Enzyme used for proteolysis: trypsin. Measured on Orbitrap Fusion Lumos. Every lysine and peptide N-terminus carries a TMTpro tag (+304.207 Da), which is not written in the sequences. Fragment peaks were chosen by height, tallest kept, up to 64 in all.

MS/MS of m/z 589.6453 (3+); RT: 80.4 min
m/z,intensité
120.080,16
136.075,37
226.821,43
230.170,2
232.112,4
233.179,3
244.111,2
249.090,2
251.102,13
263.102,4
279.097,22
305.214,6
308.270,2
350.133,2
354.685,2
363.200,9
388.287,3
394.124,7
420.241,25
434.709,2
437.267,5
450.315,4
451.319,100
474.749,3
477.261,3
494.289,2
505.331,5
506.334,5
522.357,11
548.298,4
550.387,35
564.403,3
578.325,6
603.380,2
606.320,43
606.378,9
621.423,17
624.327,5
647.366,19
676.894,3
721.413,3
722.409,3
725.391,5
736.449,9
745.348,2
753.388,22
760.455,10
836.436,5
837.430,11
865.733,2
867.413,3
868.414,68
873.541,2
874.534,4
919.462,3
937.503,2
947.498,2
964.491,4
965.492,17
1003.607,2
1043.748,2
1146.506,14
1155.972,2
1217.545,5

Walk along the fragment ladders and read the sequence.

Precursor record: m/z 589.6453 | charge 3+ | neutral mass 1765.914 Da.

We read the y series from the C-terminus, starting from water plus a proton (19.018):
y1 451.319: +432.301 = K(+304.21)
y2 550.387: +99.068 = V
y3 621.423: +71.036 = A
y4 736.449: +115.026 = D
Spacing between the final y ion and MH+: 1030.47 = an unresolved gap

With a proton (1.007) as the starting point, the b ladder from the N-terminus reads:
b1 420.241: +419.234 = D with the terminal +304.21
b2 606.320: +186.079 = W
b3 753.388: +147.068 = F
b4 868.414: +115.026 = D
b6 1146.506: +278.092 = maybe D + Y, or F + M, or M + M(+15.99); order not shown
b7 1217.545: +71.039 = A
Subtract the last b ion from the whole peptide (MH+, less water): 531.37 = maybe K(+304.21) + V; order not shown

Between the cleavages of b 868.414 and y 736.449, by the precursor mass: 163.07 = Y

Peptide: DWFDYDAVK | calculated mass: 1765.917 Da.

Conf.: 0.99
Fragment matches: y1+ = 451.319; b4+ = 868.414; b2+ = 606.320; Y immonium = 136.075; y2+ = 550.387; b1+ = 420.241; b3+ = 753.388; DY internal = 279.097; y3+ = 621.423; F immonium = 120.080; b6+ = 1146.506; DY-CO internal = 251.102; y4+ = 736.449; DYD internal = 394.124; tag ion = 305.214; a2+ = 578.325; b7+ = 1217.545; a3+ = 725.391; FD internal = 263.102; YDA internal = 350.133